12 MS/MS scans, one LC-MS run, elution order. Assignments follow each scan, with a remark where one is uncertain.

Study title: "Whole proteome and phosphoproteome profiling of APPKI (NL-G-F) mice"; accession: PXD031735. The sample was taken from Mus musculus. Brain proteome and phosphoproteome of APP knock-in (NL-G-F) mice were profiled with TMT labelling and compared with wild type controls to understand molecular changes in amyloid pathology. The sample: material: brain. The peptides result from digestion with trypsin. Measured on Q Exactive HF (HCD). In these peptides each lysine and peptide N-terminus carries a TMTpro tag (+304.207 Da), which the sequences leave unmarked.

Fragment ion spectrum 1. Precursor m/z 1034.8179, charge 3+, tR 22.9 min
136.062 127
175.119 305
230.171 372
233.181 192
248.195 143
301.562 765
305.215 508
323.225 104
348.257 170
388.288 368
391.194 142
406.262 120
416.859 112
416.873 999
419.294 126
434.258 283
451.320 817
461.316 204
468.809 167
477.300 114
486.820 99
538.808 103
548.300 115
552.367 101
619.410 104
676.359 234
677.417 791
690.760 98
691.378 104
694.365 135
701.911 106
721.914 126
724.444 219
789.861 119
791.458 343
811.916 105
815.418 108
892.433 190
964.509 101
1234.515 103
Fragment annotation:
m/z 451.320: y1 +K
m/z 677.417: y3 +PE
m/z 791.458: y4 +N
m/z 434.258: b1 +E
m/z 548.300: b2 +N
m/z 676.359: b3 +Q
m/z 892.433: b5 +SE
m/z 691.378: b7^2 +GK
m/z 811.916: b10-98^2
m/z 406.262: a1
m/z 305.215: whole tag
Rank 1: ENQSEGKGS(ph)DSDSEGDNPEK selected as M+1 (65%); alternatively ENQSEGKGSDSDS(ph)EGDNPEK selected as M+1 (10%); alternatively ENQSEGKGSDS(ph)DSEGDNPEK selected as M+1 (10%)
The fragments leave the site open.

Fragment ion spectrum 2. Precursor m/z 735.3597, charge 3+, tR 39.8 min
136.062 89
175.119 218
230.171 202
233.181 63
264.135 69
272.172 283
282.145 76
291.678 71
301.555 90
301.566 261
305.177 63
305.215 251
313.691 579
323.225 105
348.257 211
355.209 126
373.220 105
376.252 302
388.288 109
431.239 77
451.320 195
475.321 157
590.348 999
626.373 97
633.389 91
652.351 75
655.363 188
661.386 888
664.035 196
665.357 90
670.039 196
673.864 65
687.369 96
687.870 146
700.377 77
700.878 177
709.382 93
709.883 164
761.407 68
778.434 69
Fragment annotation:
m/z 175.119: y1 +R
m/z 272.172: y2 +P
m/z 373.220: y3 +T
m/z 626.373: y5 +PR
m/z 313.691: y5^2
m/z 376.252: b1 +A
m/z 475.321: b2 +V
m/z 590.348: b3 +D
m/z 661.386: b4 +A
m/z 355.209: y3-18
m/z 305.177: y5-17^2
m/z 348.257: a1
m/z 633.389: a4
m/z 264.135: int. PPS-18
m/z 282.145: int. PPS
m/z 305.215: whole tag
Rank 1: AVDAPPSSVTS(ph)T(ph)PRTPR selected as M+1 (25%); alternatively AVDAPPS(ph)SVTST(ph)PRTPR selected as M+1 (25%); alternatively AVDAPPSS(ph)VTST(ph)PRTPR selected as M+1 (20%); alternatively AVDAPPSSVT(ph)ST(ph)PRTPR selected as M+1 (10%)
The fragments leave the site open.

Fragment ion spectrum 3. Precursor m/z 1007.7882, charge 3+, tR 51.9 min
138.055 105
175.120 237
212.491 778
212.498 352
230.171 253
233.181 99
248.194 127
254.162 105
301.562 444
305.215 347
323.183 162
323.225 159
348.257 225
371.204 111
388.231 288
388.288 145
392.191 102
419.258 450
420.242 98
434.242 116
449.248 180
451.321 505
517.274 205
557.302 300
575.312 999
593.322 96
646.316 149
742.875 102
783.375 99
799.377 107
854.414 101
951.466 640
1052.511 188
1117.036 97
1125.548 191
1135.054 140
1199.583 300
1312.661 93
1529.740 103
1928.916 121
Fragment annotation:
m/z 175.120: y1 +R
m/z 388.231: y3 +NV
m/z 517.274: y4 +E
m/z 646.316: y5 +E
m/z 783.375: y6 +H
m/z 392.191: y6^2
m/z 854.414: y7 +A
m/z 951.466: y8 +P
m/z 1052.511: y9 +T
m/z 1199.583: y10 +F
m/z 1312.661: y11 +I
m/z 419.258: b1 +N
m/z 593.322: b3 +SS
m/z 371.204: y3-17
m/z 799.377: y14-98^2
m/z 575.312: b3-18
m/z 557.302: b8-98^2
m/z 254.162: int. PR
m/z 305.215: whole tag
Rank 1: NSSPRS(ph)PTNSS(ph)EIFTPAHEENVR selected as M+1 (25%); alternatively NSS(ph)PRSPTNSS(ph)EIFTPAHEENVR selected as M+1 (25%); alternatively NSSPRS(ph)PTNS(ph)SEIFTPAHEENVR selected as M+1 (15%); alternatively NSS(ph)PRSPTNS(ph)SEIFTPAHEENVR selected as M+1 (10%)
The fragments leave the site open.

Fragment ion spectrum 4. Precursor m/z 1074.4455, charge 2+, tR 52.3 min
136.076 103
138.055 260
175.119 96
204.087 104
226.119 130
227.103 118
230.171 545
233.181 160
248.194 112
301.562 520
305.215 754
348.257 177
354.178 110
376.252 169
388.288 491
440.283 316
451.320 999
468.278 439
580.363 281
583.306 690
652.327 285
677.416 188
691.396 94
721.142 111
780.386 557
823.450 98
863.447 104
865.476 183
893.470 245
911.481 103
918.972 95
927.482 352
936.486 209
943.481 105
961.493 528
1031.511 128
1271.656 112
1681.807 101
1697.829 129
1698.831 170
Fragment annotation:
m/z 451.320: y1 +K
m/z 580.363: y2 +E
m/z 823.450: y4 +NE
m/z 468.278: b1 +Y
m/z 583.306: b2 +D
m/z 691.396: y3-18
m/z 652.327: b3-98
m/z 780.386: b4-98
m/z 893.470: b5-98
m/z 440.283: a1
m/z 136.076: imm Y
m/z 305.215: whole tag
Rank 1: YDS(ph)QLS(ph)S(ph)NEEK (98%)

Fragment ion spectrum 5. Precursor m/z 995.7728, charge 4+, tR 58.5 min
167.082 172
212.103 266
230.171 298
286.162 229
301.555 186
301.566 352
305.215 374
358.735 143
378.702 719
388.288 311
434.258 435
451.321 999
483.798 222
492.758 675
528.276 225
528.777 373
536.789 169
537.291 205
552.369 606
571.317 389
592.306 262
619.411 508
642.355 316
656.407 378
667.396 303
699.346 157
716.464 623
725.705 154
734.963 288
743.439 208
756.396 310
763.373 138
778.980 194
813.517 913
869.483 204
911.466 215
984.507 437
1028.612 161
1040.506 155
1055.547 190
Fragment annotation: none
Rank 1: unassigned

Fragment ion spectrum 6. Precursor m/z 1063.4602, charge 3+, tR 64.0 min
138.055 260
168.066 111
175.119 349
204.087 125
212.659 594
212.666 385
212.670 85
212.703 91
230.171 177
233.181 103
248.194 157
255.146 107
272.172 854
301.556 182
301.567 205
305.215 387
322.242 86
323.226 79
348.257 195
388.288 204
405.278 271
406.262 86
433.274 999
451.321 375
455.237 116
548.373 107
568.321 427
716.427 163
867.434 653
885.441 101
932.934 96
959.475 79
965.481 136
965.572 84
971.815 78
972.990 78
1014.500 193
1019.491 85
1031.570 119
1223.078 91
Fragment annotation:
m/z 175.119: y1 +R
m/z 272.172: y2 +P
m/z 433.274: b1 +Q
m/z 716.427: b4 +PSV
m/z 1031.570: b7 +ISD
m/z 255.146: y2-17
m/z 455.237: y4-98
m/z 568.321: y5-98
m/z 867.434: y8-98
m/z 972.990: b17-98^2
m/z 405.278: a1
m/z 305.215: whole tag
Rank 1: QPSVISDAS(ph)AAEGDRSST(ph)PSDINS(ph)PR (25%); alternatively QPSVIS(ph)DASAAEGDRSST(ph)PSDINS(ph)PR (15%); alternatively QPSVISDASAAEGDRSS(ph)T(ph)PSDINS(ph)PR (10%); alternatively QPSVISDASAAEGDRS(ph)ST(ph)PSDINS(ph)PR (10%)
The fragments leave the site open.

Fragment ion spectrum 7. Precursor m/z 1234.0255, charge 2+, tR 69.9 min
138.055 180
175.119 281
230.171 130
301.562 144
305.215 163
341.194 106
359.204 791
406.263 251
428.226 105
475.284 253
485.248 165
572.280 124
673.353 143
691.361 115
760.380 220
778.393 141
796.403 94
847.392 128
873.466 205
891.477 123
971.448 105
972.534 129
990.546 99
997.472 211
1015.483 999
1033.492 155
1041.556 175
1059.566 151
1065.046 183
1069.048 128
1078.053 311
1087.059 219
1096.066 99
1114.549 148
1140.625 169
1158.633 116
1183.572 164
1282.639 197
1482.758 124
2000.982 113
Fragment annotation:
m/z 175.119: y1 +R
m/z 359.204: y3 +PS
m/z 406.263: b1 +T
m/z 341.194: y3-18
m/z 428.226: y4-18
m/z 485.248: y5-18
m/z 572.280: y6-18
m/z 847.392: y9-98
m/z 1015.483: y11-98
m/z 1114.549: y12-98
m/z 475.284: b2-98
m/z 691.361: b4-98
m/z 778.393: b5-98
m/z 891.477: b6-98
m/z 971.448: b6-18
m/z 990.546: b7-98
m/z 305.215: whole tag
Rank 1: TS(ph)SESIVS(ph)VPASS(ph)TSGSPSR (30%); alternatively TS(ph)SESIVS(ph)VPAS(ph)STSGSPSR (25%); alternatively TSS(ph)ESIVS(ph)VPASS(ph)TSGSPSR (10%); alternatively TSS(ph)ESIVS(ph)VPAS(ph)STSGSPSR (10%)
The fragments leave the site open.

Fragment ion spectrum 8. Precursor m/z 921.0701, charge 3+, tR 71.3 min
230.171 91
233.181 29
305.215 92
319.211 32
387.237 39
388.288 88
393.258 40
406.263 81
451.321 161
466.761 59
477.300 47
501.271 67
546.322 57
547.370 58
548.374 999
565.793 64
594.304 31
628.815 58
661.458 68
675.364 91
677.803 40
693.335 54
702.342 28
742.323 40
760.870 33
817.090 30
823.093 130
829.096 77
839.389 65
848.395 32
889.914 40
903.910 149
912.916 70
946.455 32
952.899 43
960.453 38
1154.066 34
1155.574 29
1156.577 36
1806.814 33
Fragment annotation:
m/z 451.321: y1 +K
m/z 548.374: y2 +P
m/z 661.458: y3 +I
m/z 406.263: b1 +T
m/z 477.300: b2 +A
m/z 387.237: y4-17^2
m/z 546.322: b3-98
m/z 675.364: b4-98
m/z 466.761: b6-98^2
m/z 305.215: whole tag
Rank 1: TAS(ph)ETRSEGS(ph)EY(ph)EEIPK (30%); alternatively TAS(ph)ETRS(ph)EGS(ph)EYEEIPK (25%); alternatively TAS(ph)ETRS(ph)EGSEY(ph)EEIPK (25%)
The fragments leave the site open.

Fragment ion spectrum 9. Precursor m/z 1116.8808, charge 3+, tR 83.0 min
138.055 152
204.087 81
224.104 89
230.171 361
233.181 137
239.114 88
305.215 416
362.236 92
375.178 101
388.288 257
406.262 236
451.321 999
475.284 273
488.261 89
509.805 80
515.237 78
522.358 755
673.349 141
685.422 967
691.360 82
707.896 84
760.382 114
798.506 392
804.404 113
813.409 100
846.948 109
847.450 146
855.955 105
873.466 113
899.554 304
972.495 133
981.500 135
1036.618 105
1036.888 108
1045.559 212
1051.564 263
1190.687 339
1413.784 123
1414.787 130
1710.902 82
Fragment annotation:
m/z 451.321: y1 +K
m/z 522.358: y2 +A
m/z 685.422: y3 +Y
m/z 798.506: y4 +I
m/z 899.554: y5 +T
m/z 1036.618: y6 +H
m/z 1190.687: y8 +PG
m/z 406.262: b1 +T
m/z 509.805: y6-18^2
m/z 1413.784: y11-98
m/z 475.284: b2-98
m/z 691.360: b4-98
m/z 813.409: b13-98^2
m/z 239.114: int. HT
m/z 305.215: whole tag
m/z 1414.787: y11-98 iso1
Rank 1: TS(ph)SESIYSRPGSSIPGS(ph)PGHTIYAK selected as M+1 (50%); alternatively TSS(ph)ESIYSRPGSSIPGS(ph)PGHTIYAK selected as M+1 (20%); alternatively TSSES(ph)IYSRPGSSIPGS(ph)PGHTIYAK selected as M+1 (15%)
The fragments leave the site open.

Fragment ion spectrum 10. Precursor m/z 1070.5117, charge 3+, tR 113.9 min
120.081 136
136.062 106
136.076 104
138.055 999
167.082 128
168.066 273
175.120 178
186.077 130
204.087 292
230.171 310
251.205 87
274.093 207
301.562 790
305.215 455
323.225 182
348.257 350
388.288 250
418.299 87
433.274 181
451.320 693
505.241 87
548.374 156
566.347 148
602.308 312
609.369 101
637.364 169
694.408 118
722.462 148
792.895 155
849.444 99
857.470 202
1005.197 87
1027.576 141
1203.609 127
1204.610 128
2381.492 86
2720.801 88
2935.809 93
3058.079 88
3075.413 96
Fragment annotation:
m/z 451.320: y1 +K
m/z 566.347: y2 +D
m/z 694.408: y3 +Q
m/z 857.470: y4 +Y
m/z 1027.576: y6 +GL
m/z 433.274: b1 +Q
m/z 637.364: b3 +GF
m/z 849.444: b5 +PD
m/z 1203.609: b8-98
m/z 602.308: b8-98^2
m/z 609.369: a3
m/z 120.081: imm F
m/z 136.076: imm Y
m/z 305.215: whole tag
m/z 1204.610: b8-98 iso1
Rank 1: QGFPDRES(ph)PVS(ph)DLTSTGLYQDK selected as M+1 (35%); alternatively QGFPDRES(ph)PVSDLTS(ph)TGLYQDK selected as M+1 (20%); alternatively QGFPDRES(ph)PVSDLT(ph)STGLYQDK selected as M+1 (20%); alternatively QGFPDRES(ph)PVSDLTST(ph)GLYQDK selected as M+1 (15%)
The fragments leave the site open.

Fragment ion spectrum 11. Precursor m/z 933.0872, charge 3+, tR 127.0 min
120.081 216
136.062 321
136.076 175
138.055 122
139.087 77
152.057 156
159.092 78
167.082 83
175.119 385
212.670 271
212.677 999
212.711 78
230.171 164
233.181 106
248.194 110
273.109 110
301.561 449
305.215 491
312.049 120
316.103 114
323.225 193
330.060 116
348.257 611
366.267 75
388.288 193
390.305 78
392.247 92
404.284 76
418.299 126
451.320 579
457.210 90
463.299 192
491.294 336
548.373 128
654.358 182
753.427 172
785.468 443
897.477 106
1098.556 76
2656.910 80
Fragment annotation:
m/z 175.119: y1 +R
m/z 785.468: y6
m/z 491.294: b1 +W
m/z 654.358: b2 +Y
m/z 753.427: b3 +V
m/z 897.477: b5 +GS
m/z 1098.556: y9-98
m/z 463.299: a1
m/z 136.076: imm Y
m/z 159.092: imm W
m/z 305.215: whole tag
Rank 1: WYVGSQS(ph)PSSHDS(ph)EPWTILR selected as M+1 (50%); alternatively WYVGSQSPS(ph)SHDS(ph)EPWTILR selected as M+1 (10%); alternatively WYVGSQSPSS(ph)HDS(ph)EPWTILR selected as M+1 (10%); alternatively WYVGSQS(ph)PSS(ph)HDSEPWTILR selected as M+1 (5%)
The fragments leave the site open.

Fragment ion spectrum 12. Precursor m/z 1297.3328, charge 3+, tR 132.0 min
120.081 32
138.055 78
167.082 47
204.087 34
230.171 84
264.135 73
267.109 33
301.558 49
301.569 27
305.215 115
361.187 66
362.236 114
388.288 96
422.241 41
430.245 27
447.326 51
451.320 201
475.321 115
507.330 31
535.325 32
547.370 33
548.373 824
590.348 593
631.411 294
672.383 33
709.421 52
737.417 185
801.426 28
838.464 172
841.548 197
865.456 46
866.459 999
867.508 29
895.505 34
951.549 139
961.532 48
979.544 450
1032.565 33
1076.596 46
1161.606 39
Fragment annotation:
m/z 451.320: y1 +K
m/z 548.373: y2 +P
m/z 362.236: b1 +G
m/z 475.321: b2 +L
m/z 590.348: b3 +D
m/z 737.417: b4 +F
m/z 866.459: b5 +E
m/z 979.544: b6 +I
m/z 1076.596: b7 +P
m/z 631.411: y3-98
m/z 841.548: y5-98
m/z 961.532: b6-18
m/z 447.326: a2
m/z 709.421: a4
m/z 838.464: a5
m/z 951.549: a6
m/z 267.109: int. HE
m/z 422.241: int. PPLN
m/z 535.325: int. PPLNL
m/z 672.383: int. PPLNLH
m/z 120.081: imm F
m/z 305.215: whole tag
Rank 1: GLDFEIPPPS(ph)PPLNLHELSGPAEGTPLT(ph)PK selected as M+1 (45%); alternatively GLDFEIPPPSPPLNLHELSGPAEGT(ph)PLT(ph)PK selected as M+1 (30%); alternatively GLDFEIPPPSPPLNLHELS(ph)GPAEGTPLT(ph)PK selected as M+1 (15%)
The fragments leave the site open.